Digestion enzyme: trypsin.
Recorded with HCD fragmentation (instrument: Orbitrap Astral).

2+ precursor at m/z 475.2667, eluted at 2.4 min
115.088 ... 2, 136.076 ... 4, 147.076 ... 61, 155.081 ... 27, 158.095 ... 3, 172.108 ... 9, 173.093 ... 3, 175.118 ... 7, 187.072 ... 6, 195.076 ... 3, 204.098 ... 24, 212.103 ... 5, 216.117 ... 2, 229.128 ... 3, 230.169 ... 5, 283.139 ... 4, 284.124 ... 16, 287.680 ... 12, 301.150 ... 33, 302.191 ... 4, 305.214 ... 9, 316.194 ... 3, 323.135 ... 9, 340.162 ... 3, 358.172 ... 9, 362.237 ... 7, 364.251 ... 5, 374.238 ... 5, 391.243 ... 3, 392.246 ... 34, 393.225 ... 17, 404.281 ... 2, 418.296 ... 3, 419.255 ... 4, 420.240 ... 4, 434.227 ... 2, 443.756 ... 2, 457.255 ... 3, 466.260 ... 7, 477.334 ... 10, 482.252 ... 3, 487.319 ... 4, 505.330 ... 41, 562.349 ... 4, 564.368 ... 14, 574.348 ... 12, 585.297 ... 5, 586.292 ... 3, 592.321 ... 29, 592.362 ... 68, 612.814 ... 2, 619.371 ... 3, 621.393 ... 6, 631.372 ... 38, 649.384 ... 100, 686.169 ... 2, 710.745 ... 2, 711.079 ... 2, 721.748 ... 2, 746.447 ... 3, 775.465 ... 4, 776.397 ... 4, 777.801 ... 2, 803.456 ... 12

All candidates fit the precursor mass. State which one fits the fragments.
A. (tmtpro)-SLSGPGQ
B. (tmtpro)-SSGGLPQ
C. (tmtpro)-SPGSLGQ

It's A: (tmtpro)-SLSGPGQ. The counts of b and y ions that match are 9 for A, 3 for B and 5 for C.

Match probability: 99%
Fragment annotation:
  147.076 y1
  155.081 int(GP)
  187.072 y2-NH3
  204.098 y2
  212.103 int(GPG)
  283.139 y3-H2O
  284.124 y3-NH3
  301.150 y3
  305.214 intact tag
  340.162 y4-H2O
  358.172 y4
  364.251 a1
  392.246 b1
  466.260 prec-H2O++
  477.334 a2
  487.319 b2-H2O
  505.330 b2
  564.368 a3
  574.348 b3-H2O
  592.362 b3
  621.393 a4
  631.372 b4-H2O
  649.384 b4
  775.465 a6
  803.456 b6